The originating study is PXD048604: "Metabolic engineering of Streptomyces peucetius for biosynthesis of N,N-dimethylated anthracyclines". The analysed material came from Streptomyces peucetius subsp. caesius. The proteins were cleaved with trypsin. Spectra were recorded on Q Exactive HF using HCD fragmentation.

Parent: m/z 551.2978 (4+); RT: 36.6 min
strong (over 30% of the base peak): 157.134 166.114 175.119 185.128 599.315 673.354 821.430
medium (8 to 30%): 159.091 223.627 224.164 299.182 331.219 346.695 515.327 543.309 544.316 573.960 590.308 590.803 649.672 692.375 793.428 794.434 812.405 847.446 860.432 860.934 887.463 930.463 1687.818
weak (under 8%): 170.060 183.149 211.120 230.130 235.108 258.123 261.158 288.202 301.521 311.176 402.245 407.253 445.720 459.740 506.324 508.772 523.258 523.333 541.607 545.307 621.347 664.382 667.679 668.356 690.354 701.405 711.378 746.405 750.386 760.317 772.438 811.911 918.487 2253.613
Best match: ALAARPPQAEPPLLSEDDRR - 90%
Modified residues: none; Molecular formula: C94H156N30O31; Precursor error: +3.1 ppm; Matched intensity: 57%; Bond coverage: 9 of 19; Precursor neutral mass: 2201.162 Da; Residues whose order the peaks leave open: A1-L2, A4-R5, P7-E10, P11-L13, L14-D17
Peak identities: 157.13 [a2] | 166.11 [y2^2] | 175.12 [y1] | 185.13 [b2] | 223.63 [y3^2] | 299.18 [internal AAR] | 331.22 [y2] | 445.72 [y7^2] | 541.61 [y14^3] | 573.96 [y15^3] | 590.31 [y10-18^2] | 590.80 [y10-17^2] | 599.32 [y10^2] | 649.67 [y17^3] | 673.35 [y18^3] | 690.35 [y12-18^2] | 760.32 [y6-17] | 811.91 [y14^2] | 860.43 [y15^2] | 860.93 [y15^2+i]